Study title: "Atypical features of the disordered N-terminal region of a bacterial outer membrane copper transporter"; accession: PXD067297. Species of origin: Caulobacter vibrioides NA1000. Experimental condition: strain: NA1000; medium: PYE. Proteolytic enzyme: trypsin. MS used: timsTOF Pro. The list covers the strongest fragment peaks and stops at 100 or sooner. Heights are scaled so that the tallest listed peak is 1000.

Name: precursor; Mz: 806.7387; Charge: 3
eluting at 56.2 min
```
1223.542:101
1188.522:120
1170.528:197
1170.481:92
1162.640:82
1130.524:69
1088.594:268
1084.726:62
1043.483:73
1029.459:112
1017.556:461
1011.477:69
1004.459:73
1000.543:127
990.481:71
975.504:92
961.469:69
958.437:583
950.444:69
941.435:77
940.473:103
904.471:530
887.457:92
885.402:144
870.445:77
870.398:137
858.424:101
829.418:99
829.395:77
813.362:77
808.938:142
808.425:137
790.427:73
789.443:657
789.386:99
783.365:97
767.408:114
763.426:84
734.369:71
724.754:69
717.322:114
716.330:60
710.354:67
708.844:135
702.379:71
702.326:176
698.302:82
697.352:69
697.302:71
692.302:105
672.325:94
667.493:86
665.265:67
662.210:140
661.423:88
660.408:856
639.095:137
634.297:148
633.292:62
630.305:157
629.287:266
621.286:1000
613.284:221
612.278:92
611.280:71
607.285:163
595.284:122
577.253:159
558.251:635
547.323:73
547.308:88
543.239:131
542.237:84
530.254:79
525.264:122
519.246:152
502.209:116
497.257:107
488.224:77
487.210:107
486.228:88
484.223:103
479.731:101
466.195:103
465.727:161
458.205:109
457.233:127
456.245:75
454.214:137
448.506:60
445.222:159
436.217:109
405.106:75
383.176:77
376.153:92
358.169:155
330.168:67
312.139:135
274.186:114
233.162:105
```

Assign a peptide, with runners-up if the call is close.
1. TEQQAASLEETAAALDELTATVR, 0.99

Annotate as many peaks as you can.
274.186 [y2] | 330.168 [int. SLE] | 358.169 [int. QAAS] | 487.210 [b4] | 530.254 [a5] | 547.323 [y5] | 558.251 [b5] | 611.280 [b6-H2O] | 629.287 [b6] | 660.408 [y6] | 698.302 [b7-H2O] | 716.330 [b7] | 789.443 [y7] | 829.395 [b8] | 887.457 [y8-NH3] | 904.471 [y8] | 941.435 [b9-NH3] | 958.437 [b9] | 1000.543 [y9-NH3] | 1017.556 [y9] | 1088.594 [y10] | 1170.528 [b11-H2O] | 1188.522 [b11]

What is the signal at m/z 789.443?
You are looking at y7 at m/z 789.443, which corresponds to the last 7 residues (ELTATVR), charge 1+.

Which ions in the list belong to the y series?
y2, y5, y6, y7, y8, y9 and y10.